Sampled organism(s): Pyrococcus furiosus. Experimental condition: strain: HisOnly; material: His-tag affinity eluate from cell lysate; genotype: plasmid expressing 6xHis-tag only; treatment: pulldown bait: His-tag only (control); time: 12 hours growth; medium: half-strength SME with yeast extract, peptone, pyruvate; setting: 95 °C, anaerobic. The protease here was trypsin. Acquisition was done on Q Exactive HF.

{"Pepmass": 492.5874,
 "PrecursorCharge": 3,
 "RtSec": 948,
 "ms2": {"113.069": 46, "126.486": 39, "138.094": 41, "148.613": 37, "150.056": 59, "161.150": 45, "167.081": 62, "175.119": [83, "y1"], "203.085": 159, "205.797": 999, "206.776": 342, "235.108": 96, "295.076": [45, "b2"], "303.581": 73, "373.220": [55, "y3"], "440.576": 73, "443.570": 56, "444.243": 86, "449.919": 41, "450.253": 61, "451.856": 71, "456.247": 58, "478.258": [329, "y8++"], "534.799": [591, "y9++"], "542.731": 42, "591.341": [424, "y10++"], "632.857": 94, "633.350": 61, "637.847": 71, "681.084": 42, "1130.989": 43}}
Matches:
- M[Oxidation]M[Oxidation]LITTSHRPTR: 0.90
Mods: oxidation on M1 and oxidation on M2 | Formula: C60H106N20O19S2 | Monoisotopic mass: 1474.7385 Da | Mass error: +1.3 ppm | Explained intensity: 35% | Source protein: Probable Brix domain-containing ribosomal biogenesis protein (PF2010, Q8TZI2) | Taxon: Pyrococcus furiosus | Observed mass: 1474.740 Da | Order not fixed by the main ion series: T5-R9, P10-T11